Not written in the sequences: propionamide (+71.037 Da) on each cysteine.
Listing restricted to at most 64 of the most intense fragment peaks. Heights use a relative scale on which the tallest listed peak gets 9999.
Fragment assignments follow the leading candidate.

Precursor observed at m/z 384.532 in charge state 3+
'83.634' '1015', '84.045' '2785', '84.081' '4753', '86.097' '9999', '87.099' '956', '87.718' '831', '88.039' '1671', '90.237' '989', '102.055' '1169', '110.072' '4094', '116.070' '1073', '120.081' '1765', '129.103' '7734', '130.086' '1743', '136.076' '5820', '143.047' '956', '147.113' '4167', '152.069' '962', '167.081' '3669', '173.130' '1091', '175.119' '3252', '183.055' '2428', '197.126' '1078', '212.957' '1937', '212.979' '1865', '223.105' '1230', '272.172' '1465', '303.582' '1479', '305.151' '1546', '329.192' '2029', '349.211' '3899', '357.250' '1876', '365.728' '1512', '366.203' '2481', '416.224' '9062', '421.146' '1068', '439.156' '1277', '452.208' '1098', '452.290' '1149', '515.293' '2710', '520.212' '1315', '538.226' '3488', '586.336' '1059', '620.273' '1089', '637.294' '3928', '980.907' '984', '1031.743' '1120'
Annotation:
y1 +R: 175.119
y2 +P: 272.172
y3 +G: 329.192
y4 +S: 416.224
y5 +V: 515.293
b4: 439.156
b5 +V: 538.226
b6 +V: 637.294
b3-17^2+: 183.055
b4-18: 421.146
b5-18: 520.212
b6-17: 620.273
a1: 102.055
immonium D: 88.039
immonium H: 110.072
Top hit: Q(deam)DHGVVVSGPR (confidence 95%)
Molecular formula: C48H78N16O17
Bonds covered: 7 of 10
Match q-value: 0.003
Protein's organism: Bos taurus
Observed mass: 1150.574 Da
Residues whose order the peaks leave open: Q1-G4

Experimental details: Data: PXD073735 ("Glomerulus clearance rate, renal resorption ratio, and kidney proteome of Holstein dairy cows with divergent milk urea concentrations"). The analysed material came from Bos taurus. Sample conditions: strain: German Holstein; material: kidney cortex and medulla; medium: total mixed ration, 15% crude protein. Digestion of the proteins employed trypsin. Run on Q Exactive HF.